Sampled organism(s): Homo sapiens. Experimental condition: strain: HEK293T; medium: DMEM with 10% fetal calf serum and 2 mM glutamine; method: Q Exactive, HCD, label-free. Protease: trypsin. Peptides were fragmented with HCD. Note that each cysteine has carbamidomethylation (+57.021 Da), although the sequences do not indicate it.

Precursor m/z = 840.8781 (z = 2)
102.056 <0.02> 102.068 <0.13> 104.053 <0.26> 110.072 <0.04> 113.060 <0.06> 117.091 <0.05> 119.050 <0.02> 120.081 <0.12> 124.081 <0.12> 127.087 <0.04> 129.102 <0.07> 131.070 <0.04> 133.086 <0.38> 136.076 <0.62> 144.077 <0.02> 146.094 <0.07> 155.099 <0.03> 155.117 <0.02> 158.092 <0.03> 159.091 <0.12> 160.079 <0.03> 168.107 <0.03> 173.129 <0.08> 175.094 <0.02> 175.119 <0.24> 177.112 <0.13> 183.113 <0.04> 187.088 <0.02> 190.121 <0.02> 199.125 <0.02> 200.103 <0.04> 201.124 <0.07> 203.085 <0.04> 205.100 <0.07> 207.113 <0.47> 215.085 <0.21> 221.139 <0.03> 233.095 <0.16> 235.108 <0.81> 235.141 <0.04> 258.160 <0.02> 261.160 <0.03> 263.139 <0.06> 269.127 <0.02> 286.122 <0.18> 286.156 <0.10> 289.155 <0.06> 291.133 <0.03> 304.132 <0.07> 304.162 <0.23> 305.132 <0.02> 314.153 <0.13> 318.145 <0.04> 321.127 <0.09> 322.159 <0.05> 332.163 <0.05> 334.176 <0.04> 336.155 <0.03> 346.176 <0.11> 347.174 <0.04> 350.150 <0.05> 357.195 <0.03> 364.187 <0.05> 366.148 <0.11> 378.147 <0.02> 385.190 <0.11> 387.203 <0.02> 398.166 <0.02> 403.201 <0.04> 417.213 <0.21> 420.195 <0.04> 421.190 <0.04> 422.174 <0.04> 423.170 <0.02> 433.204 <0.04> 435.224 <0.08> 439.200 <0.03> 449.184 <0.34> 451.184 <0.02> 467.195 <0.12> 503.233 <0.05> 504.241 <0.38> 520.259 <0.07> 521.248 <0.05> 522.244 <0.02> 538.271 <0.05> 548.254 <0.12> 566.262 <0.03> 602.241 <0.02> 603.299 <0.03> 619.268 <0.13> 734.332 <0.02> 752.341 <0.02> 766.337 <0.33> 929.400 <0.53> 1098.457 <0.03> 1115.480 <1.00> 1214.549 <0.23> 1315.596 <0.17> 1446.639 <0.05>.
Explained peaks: 1115.480 y8, 235.108 b2, 136.076 imm Y, 929.400 y7, 207.113 a2, 504.241 y4, 449.184 b4-18, 766.337 y6, 104.053 imm M, 175.119 y1, 304.162 y2, 1214.549 y9, 215.085 internal MT-18, 286.122 internal AMT-18, 1315.596 y10, 233.095 internal MT, 314.153 internal MTV-18, 619.268 y5, 159.091 imm W, 467.195 b4, 120.081 imm F, 548.254 b5-18, 366.148 b3, 286.156 internal VW, 173.129 internal TV-28, 304.132 internal AMT, 201.124 internal TV, 205.100 internal MT-28, 350.150 internal WY, 1446.639 y11, 332.163 internal MTV, 538.271 a5, 403.201 internal AMTV, 433.204 y3, 203.085 internal AM, 183.113 internal TV-18, 566.262 b5, 439.200 a4, 1098.457 y8-17, 158.092 y1-17, 387.203 internal TVW, 258.160 internal VW-28, 734.332 b6-18, 102.056 imm E, 752.341 b6, 602.241 y5-17
Sequences that fit: {"YAMTVWYFDAEER": "very likely"}
Mods: none
Elemental formula: C78H105N17O23S
Monoisotopic mass: 1679.7290 Da
Precursor mass error: +7.5 ppm
Explained intensity: 73%
Source protein: Prolyl hydroxylase EGLN3 (EGLN3, Q9H6Z9)
Residues: 206-218
Neutral mass: 1679.742 Da
Residues the ladder does not order: Y1-A2